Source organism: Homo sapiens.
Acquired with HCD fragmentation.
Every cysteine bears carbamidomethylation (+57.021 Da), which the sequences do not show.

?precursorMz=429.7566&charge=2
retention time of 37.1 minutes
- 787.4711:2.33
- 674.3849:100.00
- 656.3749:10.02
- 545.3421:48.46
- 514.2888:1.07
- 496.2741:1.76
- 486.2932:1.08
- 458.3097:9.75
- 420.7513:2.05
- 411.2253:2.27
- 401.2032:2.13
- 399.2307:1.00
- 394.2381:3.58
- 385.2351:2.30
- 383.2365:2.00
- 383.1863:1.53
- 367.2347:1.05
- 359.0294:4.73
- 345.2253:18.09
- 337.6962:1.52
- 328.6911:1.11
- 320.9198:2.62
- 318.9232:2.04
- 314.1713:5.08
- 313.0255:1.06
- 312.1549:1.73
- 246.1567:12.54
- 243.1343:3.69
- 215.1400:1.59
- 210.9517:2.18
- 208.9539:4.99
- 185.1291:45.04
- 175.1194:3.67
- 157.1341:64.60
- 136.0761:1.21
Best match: ALESLVAR - 0.99
Precursor error: +1.8 ppm; Explained intensity: 92%; Source protein: Ubiquitin carboxyl-terminal hydrolase 10 (USP10, Q14694)
Fragment assignments:
- 787.4711:2.33 <y7+>
- 674.3849:100.00 <y6+>
- 656.3749:10.02 <y6-H2O+>
- 545.3421:48.46 <y5+>
- 514.2888:1.07 <b5+>
- 496.2741:1.76 <b5-H2O+>
- 486.2932:1.08 <a5+>
- 458.3097:9.75 <y4+>
- 420.7513:2.05 <prec-H2O++>
- 411.2253:2.27 <n/a>
- 401.2032:2.13 <b4+>
- 399.2307:1.00 <n/a>
- 394.2381:3.58 <y7++>
- 385.2351:2.30 <y7-H2O++>
- 383.2365:2.00 <n/a>
- 383.1863:1.53 <n/a>
- 367.2347:1.05 <n/a>
- 359.0294:4.73 <n/a>
- 345.2253:18.09 <y3+>
- 337.6962:1.52 <y6++>
- 328.6911:1.11 <y6-H2O++>
- 320.9198:2.62 <n/a>
- 318.9232:2.04 <n/a>
- 314.1713:5.08 <b3+>
- 313.0255:1.06 <n/a>
- 312.1549:1.73 <n/a>
- 246.1567:12.54 <y2+>
- 243.1343:3.69 <internal LE>
- 215.1400:1.59 <internal LE-CO>
- 210.9517:2.18 <n/a>
- 208.9539:4.99 <n/a>
- 185.1291:45.04 <b2+>
- 175.1194:3.67 <y1+>
- 157.1341:64.60 <a2+>
- 136.0761:1.21 <n/a>